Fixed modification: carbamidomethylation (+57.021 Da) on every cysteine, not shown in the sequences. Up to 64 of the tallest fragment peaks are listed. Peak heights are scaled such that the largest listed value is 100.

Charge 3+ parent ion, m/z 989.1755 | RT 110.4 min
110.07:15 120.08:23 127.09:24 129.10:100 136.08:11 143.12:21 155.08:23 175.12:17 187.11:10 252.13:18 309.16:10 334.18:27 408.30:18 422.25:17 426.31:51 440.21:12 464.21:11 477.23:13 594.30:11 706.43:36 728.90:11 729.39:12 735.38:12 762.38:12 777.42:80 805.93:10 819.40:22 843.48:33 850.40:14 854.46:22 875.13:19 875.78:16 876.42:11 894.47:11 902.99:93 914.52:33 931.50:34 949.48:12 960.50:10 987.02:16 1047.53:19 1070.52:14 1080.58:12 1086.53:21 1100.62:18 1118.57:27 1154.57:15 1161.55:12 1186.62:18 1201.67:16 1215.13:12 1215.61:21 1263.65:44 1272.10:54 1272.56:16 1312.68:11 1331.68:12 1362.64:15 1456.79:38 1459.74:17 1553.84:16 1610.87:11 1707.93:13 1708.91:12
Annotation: 175.12 [y1 +R] | 706.43 [y6] | 843.48 [y7 +H] | 422.25 [y7^2] | 914.52 [y8 +A] | 1100.62 [y10 +SV] | 1201.67 [y11 +T] | 1456.79 [y14 +PGT] | 728.90 [y14^2] | 1553.84 [y15 +P] | 777.42 [y15^2] | 1610.87 [y16 +G] | 805.93 [y16^2] | 1707.93 [y17 +P] | 854.46 [y17^2] | 902.99 [y18^2 +P] | 931.50 [y19^2 +G] | 1080.58 [y22^2 +GLQ] | 1186.62 [y24^2 +PD] | 1215.13 [y25^2 +G] | 1263.65 [y26^2 +P] | 440.21 [b5] | 594.30 [b7 +PG] | 1161.55 [b13] | 894.47 [y18-NH3^2] | 987.02 [y20-NH3^2] | 1331.68 [y28-H2O^2] | 1086.53 [b12-H2O] | 143.12 [a2] | 127.09 [internal GP-CO] | 155.08 [internal GP] | 187.11 [internal SV] | 252.13 [internal GPP] | 309.16 [internal GPPG] | 464.21 [internal PPGPD] | 110.07 [Imm-H] | 120.08 [Imm-F]
Best candidate: GLDGPPGPDGLQGPPGPPGTTSVAHGFLITR (almost certain, 99%)
PTMs: none; Mass error: -1.6 ppm; Matched intensity: 59%; Cleavages seen: 16 of 30; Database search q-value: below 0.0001; Protein: Collagen IV NC1 domain-containing protein (Col4a5, Q8BNS7); Measured neutral mass: 2964.505 Da; Order not fixed by the main ion series: G1-P5, P8-D9, G10-Q12, P18-T20, S22-V23, G26-T30
Probably co-isolated: ALKLPSTGEGTQFYLFEHVDNAQQFK (3+, m/z 990.17): 426.31 [b4] | 735.38 [y6] | 850.40 [y7] | 949.48 [y8] | 1362.64 [y11]

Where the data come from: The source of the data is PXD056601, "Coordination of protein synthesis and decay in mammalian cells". Biological source: Mus musculus. The proteins had been digested by trypsin. Fragmentation was carried out by HCD, with Orbitrap Exploris 480 as the instrument.